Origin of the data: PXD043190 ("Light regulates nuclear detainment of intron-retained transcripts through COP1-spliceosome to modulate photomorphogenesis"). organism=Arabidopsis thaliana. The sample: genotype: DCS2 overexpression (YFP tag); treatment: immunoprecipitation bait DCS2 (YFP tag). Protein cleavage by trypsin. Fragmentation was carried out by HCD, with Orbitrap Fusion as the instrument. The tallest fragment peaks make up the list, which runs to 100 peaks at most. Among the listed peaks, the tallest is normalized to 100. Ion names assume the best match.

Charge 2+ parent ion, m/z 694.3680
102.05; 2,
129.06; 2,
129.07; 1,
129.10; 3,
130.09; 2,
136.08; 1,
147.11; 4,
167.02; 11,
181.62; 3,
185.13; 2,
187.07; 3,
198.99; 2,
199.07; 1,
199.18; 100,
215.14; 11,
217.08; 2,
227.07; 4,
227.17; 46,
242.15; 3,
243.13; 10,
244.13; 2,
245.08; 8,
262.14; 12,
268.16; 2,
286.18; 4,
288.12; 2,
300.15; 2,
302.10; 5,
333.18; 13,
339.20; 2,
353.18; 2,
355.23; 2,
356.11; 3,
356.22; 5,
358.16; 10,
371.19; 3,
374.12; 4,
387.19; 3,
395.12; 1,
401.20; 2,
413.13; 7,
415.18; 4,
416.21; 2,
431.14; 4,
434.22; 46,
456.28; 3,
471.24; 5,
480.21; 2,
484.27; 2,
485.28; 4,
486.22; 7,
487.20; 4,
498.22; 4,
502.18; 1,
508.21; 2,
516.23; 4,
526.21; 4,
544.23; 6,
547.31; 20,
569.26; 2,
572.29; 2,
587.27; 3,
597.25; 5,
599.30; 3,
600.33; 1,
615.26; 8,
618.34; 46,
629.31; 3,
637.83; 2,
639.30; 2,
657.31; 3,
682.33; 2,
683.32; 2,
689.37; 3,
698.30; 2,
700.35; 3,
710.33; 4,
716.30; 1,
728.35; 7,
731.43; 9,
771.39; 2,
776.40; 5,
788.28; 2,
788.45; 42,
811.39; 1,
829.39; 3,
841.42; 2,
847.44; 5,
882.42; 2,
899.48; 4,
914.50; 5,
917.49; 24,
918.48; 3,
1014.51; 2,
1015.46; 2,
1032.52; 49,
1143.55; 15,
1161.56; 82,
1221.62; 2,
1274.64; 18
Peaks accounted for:
y1 +K 147.11
y2 +D 262.14
y3 +A 333.18
y4 +T 434.22
y5 +I 547.31
y6 +A 618.34
y7 +I 731.43
y8 +G 788.45
y9 +E 917.49
y10 +D 1032.52
y11 +E 1161.56
y12 +L 1274.64
y12(2+) 637.83
b2 +IL 227.17
b3 +E 356.22
b4 +D 471.24
b6 +EG 657.31
b8 +IA 841.42
y1-18 129.10
y1-17 130.09
y2-18 244.13
y4-18 416.21
y6-18 600.33
y9-18 899.48
y10-18 1014.51
y11-18 1143.55
y12-17(2+) 629.31
a2 199.18
internal-IA 185.13
internal-EG 187.07
internal-IT 215.14
internal-ED-28 217.08
internal-ED-18 227.07
internal-GIA 242.15
internal-LE 243.13
internal-ED 245.08
internal-AIT-18 268.16
internal-AIT 286.18
internal-TAD 288.12
internal-EGI 300.15
internal-DEG 302.10
internal-GIAI 355.23
internal-EDE-18 356.11
internal-LED 358.16
internal-EGIA 371.19
internal-EDE 374.12
internal-ITAD 401.20
internal-DEGI 415.18
internal-EDEG 431.14
internal-LEDE 487.20
imm. E 102.05
Possible sequences:
  ILEDEGIAITADK (confidence 99%)
Mods: none
Elemental formula: C60H102N14O23
Calculated mass: 1386.7242 Da
Precursor mass error: -2.0 ppm
Intensity explained: 81%
Bonds covered: 12 of 12
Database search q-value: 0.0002
Measured neutral mass: 1386.721 Da
Peptide ends: one end was not made by the enzyme